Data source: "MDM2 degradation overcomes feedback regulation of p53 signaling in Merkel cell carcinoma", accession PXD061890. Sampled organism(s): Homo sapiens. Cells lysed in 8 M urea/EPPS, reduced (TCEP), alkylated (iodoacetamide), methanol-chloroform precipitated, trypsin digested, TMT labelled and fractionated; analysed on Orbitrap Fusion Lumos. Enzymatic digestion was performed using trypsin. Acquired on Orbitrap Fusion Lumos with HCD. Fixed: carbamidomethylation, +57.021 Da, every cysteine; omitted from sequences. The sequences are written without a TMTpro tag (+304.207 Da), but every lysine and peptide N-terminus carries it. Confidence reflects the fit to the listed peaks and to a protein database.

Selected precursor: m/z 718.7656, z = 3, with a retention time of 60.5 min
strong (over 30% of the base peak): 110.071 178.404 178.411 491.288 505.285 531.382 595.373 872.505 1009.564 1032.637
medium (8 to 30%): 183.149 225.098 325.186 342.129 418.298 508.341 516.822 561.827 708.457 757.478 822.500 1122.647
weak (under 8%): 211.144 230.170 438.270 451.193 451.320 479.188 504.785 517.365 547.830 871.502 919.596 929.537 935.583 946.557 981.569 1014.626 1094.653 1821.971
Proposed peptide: IIPEDHIPLNLSGK, very high, 99%
Formula: C86[13C]14H166N20[15N]4O27; Intensity explained: 78%; Taxon: Homo sapiens; Precursor neutral mass: 2153.275 Da; Stretches of unproven order: P3-E4
Fragment assignments: 451.320 y1, 508.341 y2, 595.373 y3, 708.457 y4, 822.500 y5, 935.583 y6, 1032.637 y7, 516.822 y7^2, 418.298 b1, 531.382 b2, 757.478 b4, 872.505 b5, 1009.564 b6, 505.285 b6^2, 1122.647 b7, 561.827 b7^2, 1014.626 y7-18, 981.569 a6, 1094.653 a7, 183.149 internal IP-28, 211.144 internal IP, 325.186 internal PLN, 342.129 internal PED, 438.270 internal IPLN, 479.188 internal PEDH, 110.071 Imm-H